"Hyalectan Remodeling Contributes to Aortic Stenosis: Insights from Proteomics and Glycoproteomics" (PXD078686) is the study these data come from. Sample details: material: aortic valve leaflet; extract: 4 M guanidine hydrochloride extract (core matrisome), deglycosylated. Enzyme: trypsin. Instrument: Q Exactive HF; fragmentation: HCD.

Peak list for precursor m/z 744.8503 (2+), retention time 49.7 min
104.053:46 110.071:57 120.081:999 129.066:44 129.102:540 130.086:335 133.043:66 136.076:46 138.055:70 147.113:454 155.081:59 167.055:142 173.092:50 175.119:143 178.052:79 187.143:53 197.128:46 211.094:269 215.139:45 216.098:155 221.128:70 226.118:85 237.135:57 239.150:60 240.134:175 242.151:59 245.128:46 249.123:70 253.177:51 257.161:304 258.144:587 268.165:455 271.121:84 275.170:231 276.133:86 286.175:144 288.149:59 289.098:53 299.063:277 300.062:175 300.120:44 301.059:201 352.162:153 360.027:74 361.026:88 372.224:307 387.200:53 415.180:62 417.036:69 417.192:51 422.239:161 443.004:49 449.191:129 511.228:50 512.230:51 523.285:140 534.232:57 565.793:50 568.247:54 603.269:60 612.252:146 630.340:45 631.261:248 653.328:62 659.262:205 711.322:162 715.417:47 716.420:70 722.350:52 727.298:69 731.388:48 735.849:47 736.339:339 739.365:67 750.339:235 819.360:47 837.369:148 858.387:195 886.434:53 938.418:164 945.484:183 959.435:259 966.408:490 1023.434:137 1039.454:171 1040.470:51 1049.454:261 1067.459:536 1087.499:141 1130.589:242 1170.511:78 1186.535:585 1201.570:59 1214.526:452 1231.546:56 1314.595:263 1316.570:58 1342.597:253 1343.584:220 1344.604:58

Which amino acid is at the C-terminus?
Lysine (K)

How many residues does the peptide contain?
Residue count: 11.

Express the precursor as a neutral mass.
That works out to 1487.686 Da: (m/z − 1.00728) × 2.

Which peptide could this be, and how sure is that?
1. MREWFSETFQK (confidence 99%)

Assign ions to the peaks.
147.113 y1+
275.170 y2+
422.239 y3+
523.285 y4+
739.365 y6+
886.434 y7+
288.149 b2+
417.192 b3+
603.269 b4+
750.339 b5+
837.369 b6+
966.408 b7+
1067.459 b8+
534.232 b8++
1214.526 b9+
1342.597 b10+
129.102 y1-H2O+
130.086 y1-NH3+
257.161 y2-H2O+
258.144 y2-NH3+
271.121 b2-NH3+
819.360 b6-H2O+
1049.454 b8-H2O+
938.418 a7+
1186.535 a9+
1314.595 a10+
735.849 precursor-H2O++
736.339 precursor-NH3++
104.053 immonium M
120.081 immonium F

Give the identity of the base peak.
m/z 120.081 represents immonium F, namely the immonium ion of phenylalanine.

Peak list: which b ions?
b2, b3, b4, b5, b6, b7, b8, b9 and b10.

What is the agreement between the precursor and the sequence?
The error is -0.5 ppm, given a calculated m/z of 744.8506.